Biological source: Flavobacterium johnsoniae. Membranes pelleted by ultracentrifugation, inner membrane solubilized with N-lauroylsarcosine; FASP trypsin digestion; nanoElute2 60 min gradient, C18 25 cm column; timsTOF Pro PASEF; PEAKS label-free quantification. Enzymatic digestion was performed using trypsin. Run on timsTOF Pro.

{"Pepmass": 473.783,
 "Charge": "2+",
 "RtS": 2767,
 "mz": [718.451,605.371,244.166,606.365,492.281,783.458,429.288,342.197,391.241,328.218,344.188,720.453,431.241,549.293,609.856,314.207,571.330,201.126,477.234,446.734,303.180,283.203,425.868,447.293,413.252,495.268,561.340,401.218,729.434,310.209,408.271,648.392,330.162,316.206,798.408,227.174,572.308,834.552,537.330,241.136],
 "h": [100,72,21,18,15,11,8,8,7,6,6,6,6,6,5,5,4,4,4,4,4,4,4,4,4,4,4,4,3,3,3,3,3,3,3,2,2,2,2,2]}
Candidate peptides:
1. DLLLTFPK (0.99)
Mods: none | Backbone bonds with an ion: 5 of 7 | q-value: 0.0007 | From protein: Restriction modification system DNA specificity domain protein (Fjoh_4394, A5FBL2) | Protein positions: 403-410 | Organism: Flavobacterium johnsoniae
Fragment assignments: y(6) 718.451, y(5) 605.371, y(2) 244.166, y(4) 492.281, b(3) 342.197, y(3) 391.241, a(3) 314.207, a(2) 201.126, internal LL 227.174